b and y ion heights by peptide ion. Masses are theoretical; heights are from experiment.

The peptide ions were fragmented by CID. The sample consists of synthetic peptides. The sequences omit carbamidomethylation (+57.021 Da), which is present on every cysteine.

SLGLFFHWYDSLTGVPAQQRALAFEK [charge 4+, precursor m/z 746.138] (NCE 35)
258.145 | 2 [b3]
371.229 | 2 [b4]
420.235 | 2 [y11+++]
505.947 | 3 [y14+++]
518.297 | 2 [b5]
543.642 | 1 [y15+++]
576.287 | 1 [b9++]
629.849 | 44 [y11++]
633.801 | 6 [b10++]
665.366 | 1 [b6]
677.317 | 12 [b11++]
678.382 | 4 [y6]
679.383 | 18 [y12++]
707.894 | 100 [y13++]
727.376 | 3 [y19+++]
733.859 | 14 [b12++]
758.418 | 85 [y14++]
773.062 | 1 [y20+++]
784.383 | 31 [b13++]
802.425 | 1 [b7]
812.893 | 3 [b14++]
814.960 | 6 [y15++]
822.085 | 4 [y21+++]
853.776 | 15 [b23+++]
858.476 | 6 [y16++]
862.428 | 17 [b15++]
871.108 | 12 [y22+++]
902.799 | 3 [b24+++]
908.803 | 2 [y23+++]
915.989 | 7 [y17++]
927.810 | 37 [y24+++]
965.504 | 1 [y25+++]
988.504 | 2 [b8]
997.521 | 2 [y18++]
1151.567 | 1 [b9]
1152.582 | 1 [b20++]
1266.594 | 3 [b10]
1353.626 | 2 [b11]

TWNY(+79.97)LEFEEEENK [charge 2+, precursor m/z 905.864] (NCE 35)
261.156 | 2 [y2]
288.134 | 8 [b2]
390.198 | 2 [y3]
402.177 | 2 [b3]
462.701 | 1 [y7++]
519.241 | 12 [y4]
583.764 | 3 [y9++]
645.207 | 22 [b4]
648.284 | 21 [y5]
705.279 | 5 [y10++]
758.291 | 16 [b5]
762.301 | 12 [y11++]
777.326 | 41 [y6]
855.340 | 11 [y12++]
887.333 | 100 [b6]
924.395 | 47 [y7]
1034.402 | 20 [b7]
1053.437 | 37 [y8]
1163.444 | 11 [b8]
1166.521 | 33 [y9]
1292.487 | 10 [b9]
1409.551 | 14 [y10]
1421.530 | 4 [b10]
1523.594 | 28 [y11]
1550.572 | 4 [b11]
1664.615 | 6 [b12]

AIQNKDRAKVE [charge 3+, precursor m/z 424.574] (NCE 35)
148.060 | 5 [y1]
185.128 | 12 [b2]
247.129 | 5 [y2]
301.685 | 17 [y5++]
313.187 | 2 [b3]
359.198 | 5 [y6++]
375.224 | 3 [y3]
413.730 | 8 [b7++]
480.267 | 32 [y8++]
513.296 | 15 [b9++]
544.296 | 100 [y9++]
555.325 | 3 [b5]
562.830 | 19 [b10++]
600.838 | 12 [y10++]
602.362 | 3 [y5]
670.352 | 5 [b6]
717.389 | 2 [y6]

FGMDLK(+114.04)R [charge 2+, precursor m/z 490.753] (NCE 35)
175.119 | 14 [y1]
205.097 | 24 [b2]
323.188 | 2 [y4++]
336.138 | 9 [b3]
388.708 | 74 [y5++]
417.257 | 90 [y2]
451.165 | 37 [b4]
530.341 | 62 [y3]
564.249 | 8 [b5]
645.368 | 100 [y4]
776.408 | 46 [y5]
806.387 | 19 [b6]
833.430 | 41 [y6]

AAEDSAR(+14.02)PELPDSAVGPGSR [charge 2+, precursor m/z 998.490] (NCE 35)
416.225 | 3 [y4]
473.247 | 4 [y5]
545.220 | 1 [b6]
572.315 | 2 [y6]
592.799 | 1 [y12++]
641.325 | 3 [y13++]
643.352 | 4 [y7]
712.836 | 4 [b14++]
715.337 | 7 [b7]
726.384 | 2 [y14++]
730.384 | 100 [y8]
762.370 | 5 [b15++]
790.881 | 1 [b16++]
805.418 | 79 [y16++]
812.390 | 2 [b8]
845.411 | 2 [y9]
862.932 | 15 [y17++]
927.453 | 2 [y18++]
941.432 | 19 [b9]
942.464 | 20 [y10]
962.972 | 3 [y19++]
1054.516 | 7 [b10]
1055.548 | 24 [y11]
1151.569 | 1 [b11]
1184.591 | 2 [y12]
1266.596 | 89 [b12]
1281.643 | 47 [y13]
1424.665 | 3 [b14]
1523.734 | 10 [b15]
1580.755 | 5 [b16]
1821.861 | 1 [b19]

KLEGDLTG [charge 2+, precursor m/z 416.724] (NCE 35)
177.087 | 9 [y2]
242.186 | 3 [b2]
290.171 | 4 [y3]
371.229 | 8 [b3]
379.208 | 100 [b7++]
462.219 | 7 [y5]
543.277 | 7 [b5]
591.262 | 5 [y6]
656.361 | 27 [b6]
757.409 | 9 [b7]

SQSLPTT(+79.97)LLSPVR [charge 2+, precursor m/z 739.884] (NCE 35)
216.098 | 3 [b2]
274.187 | 2 [y2]
303.130 | 6 [b3]
342.724 | 3 [y6++]
371.240 | 30 [y3]
416.214 | 7 [b4]
433.231 | 1 [y7++]
458.272 | 100 [y4]
483.755 | 3 [y8++]
513.267 | 4 [b5]
532.281 | 14 [y9++]
571.356 | 25 [y5]
588.823 | 5 [y10++]
614.314 | 4 [b6]
632.339 | 9 [y11++]
684.440 | 12 [y6]
696.368 | 10 [y12++]
795.328 | 1 [b7]
865.454 | 5 [y7]
908.412 | 4 [b8]
966.502 | 7 [y8]
1021.497 | 12 [b9]
1063.555 | 91 [y9]
1108.529 | 5 [b10]
1176.639 | 9 [y10]
1263.671 | 12 [y11]
1304.650 | 4 [b12]

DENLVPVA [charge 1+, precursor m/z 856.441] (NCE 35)
245.077 | 1 [b2]
286.176 | 3 [y3]
359.120 | 6 [b3]
385.245 | 3 [y4]
472.204 | 21 [b4]
498.329 | 1 [y5]
571.272 | 100 [b5]
668.325 | 2 [b6]
767.393 | 16 [b7]

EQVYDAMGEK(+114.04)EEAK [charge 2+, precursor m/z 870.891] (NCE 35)
258.108 | 2 [b2]
347.193 | 3 [y3]
357.177 | 9 [b3]
476.235 | 10 [y4]
518.242 | 2 [y8++]
520.240 | 1 [b4]
553.761 | 4 [y9++]
611.274 | 3 [y10++]
635.267 | 7 [b5]
692.806 | 20 [y11++]
706.304 | 9 [b6]
718.373 | 34 [y5]
742.340 | 32 [y12++]
762.320 | 2 [b12++]
797.838 | 5 [b13++]
806.370 | 9 [y13++]
837.345 | 18 [b7]
847.416 | 15 [y6]
894.366 | 2 [b8]
904.437 | 100 [y7]
1023.409 | 11 [b9]
1035.478 | 46 [y8]
1106.515 | 40 [y9]
1221.542 | 45 [y10]
1265.547 | 6 [b10]
1384.605 | 40 [y11]
1394.589 | 7 [b11]
1483.673 | 16 [y12]
1523.632 | 6 [b12]
1594.669 | 6 [b13]

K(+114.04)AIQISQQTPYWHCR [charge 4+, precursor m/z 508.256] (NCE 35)
157.595 | 1 [b2++]
175.119 | 3 [y1]
214.137 | 3 [b3++]
236.608 | 2 [y3++]
274.455 | 1 [y5+++]
278.166 | 9 [b4++]
306.806 | 2 [y6+++]
314.182 | 9 [b2]
329.648 | 5 [y4++]
335.150 | 11 [y2]
340.489 | 4 [y7+++]
378.224 | 60 [b6++]
383.175 | 7 [y8+++]
411.179 | 5 [y5++]
425.861 | 12 [y9+++]
427.266 | 18 [b3]
442.253 | 37 [b7++]
454.872 | 51 [y10+++]
459.706 | 21 [y6++]
472.209 | 17 [y3]
492.566 | 25 [y11+++]
535.253 | 9 [y12+++]
555.325 | 37 [b4]
556.807 | 24 [b9++]
565.958 | 35 [b13+++]
572.947 | 10 [y13+++]
574.259 | 60 [y8++]
596.626 | 6 [y14+++]
619.302 | 7 [b14+++]
638.288 | 100 [y9++]
658.288 | 11 [y4]
668.409 | 33 [b5]
681.804 | 48 [y10++]
686.865 | 4 [b11++]
738.346 | 18 [y11++]
755.441 | 7 [b6]
779.904 | 2 [b12++]
802.375 | 12 [y12++]
821.351 | 4 [y5]
848.434 | 1 [b13++]
883.500 | 4 [b7]
918.404 | 8 [y6]
1019.452 | 2 [y7]

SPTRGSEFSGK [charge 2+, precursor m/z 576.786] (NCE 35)
204.134 | 30 [y2]
291.166 | 13 [y3]
358.172 | 2 [b7++]
434.220 | 8 [y8++]
438.235 | 28 [y4]
442.241 | 6 [b4]
475.222 | 65 [b9++]
484.743 | 5 [y9++]
499.262 | 8 [b5]
503.733 | 7 [b10++]
533.270 | 13 [y10++]
567.277 | 100 [y5]
586.294 | 5 [b6]
654.309 | 3 [y6]
711.331 | 13 [y7]
715.337 | 44 [b7]
862.405 | 30 [b8]
867.432 | 2 [y8]
949.437 | 71 [b9]
968.480 | 2 [y9]
1006.459 | 28 [b10]

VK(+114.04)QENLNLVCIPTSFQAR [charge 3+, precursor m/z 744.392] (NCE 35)
246.156 | 3 [y2]
342.214 | 3 [b2]
374.215 | 2 [y3]
403.711 | 24 [y7++]
460.253 | 5 [y8++]
470.272 | 2 [b3]
521.283 | 6 [y4]
527.288 | 12 [b8++]
540.269 | 6 [y9++]
576.822 | 18 [b9++]
589.803 | 7 [y10++]
599.315 | 3 [b4]
608.315 | 6 [y5]
646.345 | 2 [y11++]
656.838 | 15 [b10++]
703.366 | 1 [y12++]
709.363 | 4 [y6]
713.358 | 68 [b5]
806.416 | 100 [y7]
812.430 | 3 [b13++]
826.442 | 5 [b6]
855.946 | 4 [b14++]
919.500 | 11 [y8]
929.480 | 2 [b15++]
940.485 | 3 [b7]
945.481 | 1 [y16++]
993.509 | 3 [b16++]
1053.569 | 6 [b8]
1079.530 | 25 [y9]
1152.637 | 7 [b9]
1178.599 | 3 [y10]
1312.668 | 2 [b10]
1425.752 | 7 [b11]